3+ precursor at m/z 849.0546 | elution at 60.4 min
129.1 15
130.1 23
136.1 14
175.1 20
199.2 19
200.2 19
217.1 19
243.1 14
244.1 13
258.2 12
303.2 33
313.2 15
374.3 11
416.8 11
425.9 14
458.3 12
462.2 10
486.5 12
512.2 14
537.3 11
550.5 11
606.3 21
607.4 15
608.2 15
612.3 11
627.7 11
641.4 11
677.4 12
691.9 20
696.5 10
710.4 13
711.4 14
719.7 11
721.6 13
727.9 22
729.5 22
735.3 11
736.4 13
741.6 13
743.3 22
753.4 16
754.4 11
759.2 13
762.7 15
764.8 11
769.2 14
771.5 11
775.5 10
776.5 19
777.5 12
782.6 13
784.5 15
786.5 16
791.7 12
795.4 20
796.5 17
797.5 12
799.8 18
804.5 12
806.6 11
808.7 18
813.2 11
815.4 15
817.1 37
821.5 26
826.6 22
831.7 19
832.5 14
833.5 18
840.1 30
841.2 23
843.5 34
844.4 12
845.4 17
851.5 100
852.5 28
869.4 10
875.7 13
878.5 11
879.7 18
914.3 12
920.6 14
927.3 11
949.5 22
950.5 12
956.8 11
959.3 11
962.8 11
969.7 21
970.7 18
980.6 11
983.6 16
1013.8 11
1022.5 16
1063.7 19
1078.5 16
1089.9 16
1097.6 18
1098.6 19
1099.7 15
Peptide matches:
- VVNC[+57.0215]YGQVTNADQM[+15.9949]VPFTSDQR (99%)
Elemental formula: C106H165N31O38S2
Calculated mass: 2544.1373 Da
Mass error: +1.8 ppm
Share of listed intensity explained: 16%
Backbone bonds with an ion: 8 of 21
Protein: Cysteine repeat modular protein A (TGRH88_069420, A0A7J6K144)
Protein positions: 542-563
Species: Toxoplasma gondii
Neutral mass: 2544.142 Da
Residues whose order the peaks leave open: C4-Q7, V8-M14, V15-P16, T18-D20
Fragment assignments: 175.1 y_1, 303.2 y_2, 606.3 y_5, 753.4 y_6, 949.5 y_8, 199.2 b_2, 313.2 b_3, 821.5 b_7, 735.3 y_6-H2O, 736.4 y_6-NH3, 1078.5 y_9-H2O, 843.5 precursor-H2O+++, 136.1 imm(Y), 950.5 y_8 isotope

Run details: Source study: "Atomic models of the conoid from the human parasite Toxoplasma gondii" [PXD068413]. The sample derives from Toxoplasma gondii. Enzyme: trypsin. MS used: Orbitrap Eclipse. Expect fragment mass errors of up to 0.5 m/z.